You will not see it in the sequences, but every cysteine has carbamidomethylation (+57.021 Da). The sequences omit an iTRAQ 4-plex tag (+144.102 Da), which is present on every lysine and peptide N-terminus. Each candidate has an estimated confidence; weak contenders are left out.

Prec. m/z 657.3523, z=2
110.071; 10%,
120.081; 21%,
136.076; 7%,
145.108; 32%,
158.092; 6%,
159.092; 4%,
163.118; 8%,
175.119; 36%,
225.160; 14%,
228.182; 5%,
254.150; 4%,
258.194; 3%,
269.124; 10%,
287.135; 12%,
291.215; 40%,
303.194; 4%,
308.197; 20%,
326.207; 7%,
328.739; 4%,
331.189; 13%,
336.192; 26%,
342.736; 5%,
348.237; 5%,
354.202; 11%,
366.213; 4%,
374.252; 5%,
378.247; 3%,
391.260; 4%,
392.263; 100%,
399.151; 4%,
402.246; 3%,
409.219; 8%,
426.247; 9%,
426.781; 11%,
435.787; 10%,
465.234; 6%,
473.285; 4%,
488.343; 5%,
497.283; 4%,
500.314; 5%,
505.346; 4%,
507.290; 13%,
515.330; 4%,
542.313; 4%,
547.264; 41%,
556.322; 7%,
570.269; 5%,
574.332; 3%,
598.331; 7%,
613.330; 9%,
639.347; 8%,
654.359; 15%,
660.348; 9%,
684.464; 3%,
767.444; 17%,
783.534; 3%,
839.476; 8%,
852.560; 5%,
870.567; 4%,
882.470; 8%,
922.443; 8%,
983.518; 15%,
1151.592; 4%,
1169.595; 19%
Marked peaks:
* 291.215 = y1 +K
* 392.263 = y2 +T
* 507.290 = y3 +D
* 654.359 = y4 +F
* 767.444 = y5 +L
* 882.470 = y6 +D
* 983.518 = y7 +T
* 331.189 = b1 +W
* 547.264 = b3 +TD
* 660.348 = b4 +L
* 922.443 = b6 +FD
* 374.252 = y2-H2O
* 303.194 = a1
* 120.081 = imm(F)
* 159.092 = imm(W)
* 145.108 = intact tag
Rank 1: WTDLFDTK 0.99
Mods: only the fixed ones | Precursor mass error: -0.5 ppm | Explained intensity: 48% | Bonds covered: 7 of 7 | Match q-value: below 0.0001

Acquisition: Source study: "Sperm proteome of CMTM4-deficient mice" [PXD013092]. The sample derives from Mus musculus. Sample conditions: material: sperm; itraq mix: Cmtm4 knockout and wild type. The digestion used trypsin. Spectra were acquired on Q Exactive.